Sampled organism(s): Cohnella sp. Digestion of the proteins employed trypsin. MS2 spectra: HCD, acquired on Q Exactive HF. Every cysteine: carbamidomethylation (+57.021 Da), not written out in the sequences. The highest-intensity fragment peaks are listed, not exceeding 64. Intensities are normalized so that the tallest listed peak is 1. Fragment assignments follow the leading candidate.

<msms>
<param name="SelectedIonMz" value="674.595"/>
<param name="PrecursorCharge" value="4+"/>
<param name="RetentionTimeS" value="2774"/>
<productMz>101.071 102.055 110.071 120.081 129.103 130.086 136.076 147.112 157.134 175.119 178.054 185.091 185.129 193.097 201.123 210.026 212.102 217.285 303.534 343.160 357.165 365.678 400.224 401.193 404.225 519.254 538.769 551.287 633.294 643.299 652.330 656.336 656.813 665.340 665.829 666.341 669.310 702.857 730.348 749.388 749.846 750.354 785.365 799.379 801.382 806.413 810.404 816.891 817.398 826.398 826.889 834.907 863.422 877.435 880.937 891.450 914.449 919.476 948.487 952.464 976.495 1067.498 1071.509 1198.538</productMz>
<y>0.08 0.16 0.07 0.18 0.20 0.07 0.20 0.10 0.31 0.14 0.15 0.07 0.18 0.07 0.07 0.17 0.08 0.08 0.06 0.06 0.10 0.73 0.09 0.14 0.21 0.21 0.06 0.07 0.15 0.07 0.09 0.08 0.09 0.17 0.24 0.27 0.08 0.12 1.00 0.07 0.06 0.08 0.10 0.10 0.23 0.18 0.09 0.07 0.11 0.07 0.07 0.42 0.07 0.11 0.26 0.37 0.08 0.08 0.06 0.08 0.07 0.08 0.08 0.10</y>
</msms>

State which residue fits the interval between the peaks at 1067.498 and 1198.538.
The residue matching the gap of 131.040 is methionine (M), residue mass 131.040.

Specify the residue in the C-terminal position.
R = arginine.

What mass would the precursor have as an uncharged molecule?
That works out to 2694.351 Da: (m/z − 1.00728) × 4.

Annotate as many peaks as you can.
101.07  immonium Q
110.07  immonium H
157.13  internal-AI-CO
175.12  y1
185.13  internal-AI
212.10  internal-PN
343.16  internal-GDVA
357.17  y7-NH3^2
365.68  y7^2
401.19  y8^2
404.23  y4
519.25  y5
551.29  b5
633.29  y6
652.33  b6
730.35  y7
749.39  y15^2
749.85  b15^2
750.35  b15^2 iso1
799.38  b16^2
801.38  y8
806.41  y16-NH3^2
810.40  b8
817.40  b25^3
826.40  b17-NH3^2
834.91  b17^2
863.42  b9-H2O
891.45  b18^2
914.45  y9
952.46  b10
1067.50  b11
1198.54  b12

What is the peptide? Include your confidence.
1. AQTHLTSAAADMKGDVAILAPNDGTAR (confidence 0.99)

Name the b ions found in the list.
b5, b6, b8, b10, b11, b12, b15, b16, b17, b18 and b25.

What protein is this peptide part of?
Sugar ABC transporter substrate-binding protein (chvE, A0ABT6TLF7, Cohnella hashimotonis), residues 233 to 259.

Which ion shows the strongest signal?
The m/z 730.348 peak is y7, meaning the last 7 residues (PNDGTAR), charge 1+.